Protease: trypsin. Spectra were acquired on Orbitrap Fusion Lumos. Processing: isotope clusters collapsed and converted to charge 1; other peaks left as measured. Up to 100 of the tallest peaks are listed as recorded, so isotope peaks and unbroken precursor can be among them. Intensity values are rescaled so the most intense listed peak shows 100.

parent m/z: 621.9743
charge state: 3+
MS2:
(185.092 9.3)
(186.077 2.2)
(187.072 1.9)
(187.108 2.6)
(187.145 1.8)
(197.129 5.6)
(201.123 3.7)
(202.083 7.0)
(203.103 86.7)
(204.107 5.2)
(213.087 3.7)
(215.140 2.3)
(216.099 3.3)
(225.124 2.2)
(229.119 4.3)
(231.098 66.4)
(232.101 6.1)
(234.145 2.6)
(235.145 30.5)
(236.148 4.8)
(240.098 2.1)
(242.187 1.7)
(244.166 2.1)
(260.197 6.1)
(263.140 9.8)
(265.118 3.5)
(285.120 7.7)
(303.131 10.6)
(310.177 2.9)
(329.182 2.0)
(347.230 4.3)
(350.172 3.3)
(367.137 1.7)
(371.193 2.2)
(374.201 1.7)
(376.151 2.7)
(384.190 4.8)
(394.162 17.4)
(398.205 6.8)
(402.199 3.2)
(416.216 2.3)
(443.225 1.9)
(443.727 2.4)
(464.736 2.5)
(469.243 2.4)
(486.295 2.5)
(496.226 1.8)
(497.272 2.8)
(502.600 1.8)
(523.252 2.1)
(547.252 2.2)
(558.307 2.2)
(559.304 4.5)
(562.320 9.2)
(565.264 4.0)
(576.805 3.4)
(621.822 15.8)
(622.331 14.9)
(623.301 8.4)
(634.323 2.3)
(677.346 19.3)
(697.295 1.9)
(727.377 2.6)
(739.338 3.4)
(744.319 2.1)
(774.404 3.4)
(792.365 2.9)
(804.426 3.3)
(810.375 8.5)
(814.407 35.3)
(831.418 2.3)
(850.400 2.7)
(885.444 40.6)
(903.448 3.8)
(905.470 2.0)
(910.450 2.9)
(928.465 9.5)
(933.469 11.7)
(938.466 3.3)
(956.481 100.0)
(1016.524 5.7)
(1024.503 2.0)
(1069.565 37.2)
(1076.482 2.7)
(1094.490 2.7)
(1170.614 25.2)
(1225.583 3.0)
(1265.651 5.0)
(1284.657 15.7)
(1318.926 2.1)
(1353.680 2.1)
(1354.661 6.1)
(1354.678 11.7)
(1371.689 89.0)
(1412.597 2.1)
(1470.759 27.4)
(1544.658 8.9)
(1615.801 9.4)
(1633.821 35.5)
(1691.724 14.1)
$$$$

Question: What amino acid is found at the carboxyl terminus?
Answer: It is lysine (K).

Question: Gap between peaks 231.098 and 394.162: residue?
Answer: The step is 163.064; tyrosine (Y) has residue mass 163.063 and matches it.

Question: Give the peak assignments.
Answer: [(187.108, "internal VS"), (187.145, "internal TI-CO"), (197.129, "internal TI-H2O"), (201.123, "internal SL"), (202.083, "internal SN"), (203.103, "a2+"), (204.107, "a2+ isotope"), (213.087, "b2-H2O+"), (215.140, "internal TI"), (216.099, "internal NT"), (231.098, "b2+"), (232.101, "b2+ isotope"), (235.145, "internal YV-CO"), (236.148, "internal YV-CO isotope"), (242.187, "y2-H2O+"), (260.197, "y2+"), (263.140, "internal YV"), (285.120, "internal SNT-H2O"), (303.131, "internal SNT"), (329.182, "internal NTI"), (347.230, "y3+"), (350.172, "internal YVS"), (367.137, "internal HDN"), (376.151, "b3-H2O+"), (394.162, "b3+"), (402.199, "internal VSNT"), (416.216, "internal SNTI"), (443.225, "y8++"), (562.320, "y5+"), (576.805, "y11-H2O++"), (634.323, "y12-NH3++"), (677.346, "y6+"), (814.407, "y7+"), (850.400, "b16-H2O++"), (885.444, "y8+"), (938.466, "y9-H2O+"), (956.481, "y9+"), (1069.565, "y10+"), (1170.614, "y11+"), (1284.657, "y12+"), (1353.680, "y13-H2O+"), (1354.661, "y13-NH3+"), (1371.689, "y13+"), (1470.759, "y14+"), (1615.801, "y15-H2O+"), (1633.821, "y15+")]

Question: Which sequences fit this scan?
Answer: TEYVSNTIAAHDNTSLK [confident, 99%]